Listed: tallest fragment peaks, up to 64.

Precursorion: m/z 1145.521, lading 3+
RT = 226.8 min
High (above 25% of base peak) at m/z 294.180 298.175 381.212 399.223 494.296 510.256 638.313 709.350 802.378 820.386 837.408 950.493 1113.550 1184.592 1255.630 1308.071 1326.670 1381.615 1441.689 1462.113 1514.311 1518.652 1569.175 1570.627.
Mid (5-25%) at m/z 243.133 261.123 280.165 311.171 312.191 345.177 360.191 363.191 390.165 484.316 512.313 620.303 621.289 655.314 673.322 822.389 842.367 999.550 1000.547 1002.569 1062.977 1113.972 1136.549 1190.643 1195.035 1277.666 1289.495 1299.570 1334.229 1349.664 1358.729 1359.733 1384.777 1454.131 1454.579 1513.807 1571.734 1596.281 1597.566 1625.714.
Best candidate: SPLTIC(cm)FPEYTGPNTYEDAAAYIQAQFESK with a sodium ion in place of a proton (+21.982 Da); the site is not settled
Posterior probability: 90%
Peak annotations:
  363.191 y3
  510.256 y4
  638.313 y5
  709.350 y6
  837.408 y7
  950.493 y8
  1113.550 y9
  1184.592 y10
  1255.630 y11
  1326.670 y12
  1441.689 y13
  1062.977 y19²⁺
  1195.035 y21²⁺
  1308.071 y23²⁺
  1381.615 y24²⁺
  1462.113 y25²⁺
  1518.652 y26²⁺
  1569.175 y27²⁺
  1625.714 y28²⁺
  298.175 b3
  399.223 b4
  512.313 b5
  673.322 b6
  820.386 b7
  345.177 y3-H2O
  620.303 y5-H2O
  621.289 y5-NH3
  1299.570 y23-NH3²⁺
  280.165 b3-H2O
  381.212 b4-H2O
  494.296 b5-H2O
  655.314 b6-H2O
  802.378 b7-H2O
  294.180 int PLT-H2O
  312.191 int PLT
  390.165 int PEY

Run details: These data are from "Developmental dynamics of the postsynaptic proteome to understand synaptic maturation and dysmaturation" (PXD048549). The study's record names Callithrix jacchus and Mus musculus. Sample conditions: health: normal; time: adult; extract: postsynaptic density fraction. Cleaved with trypsin. Instrument: Q Exactive HF-X (fragmentation by HCD).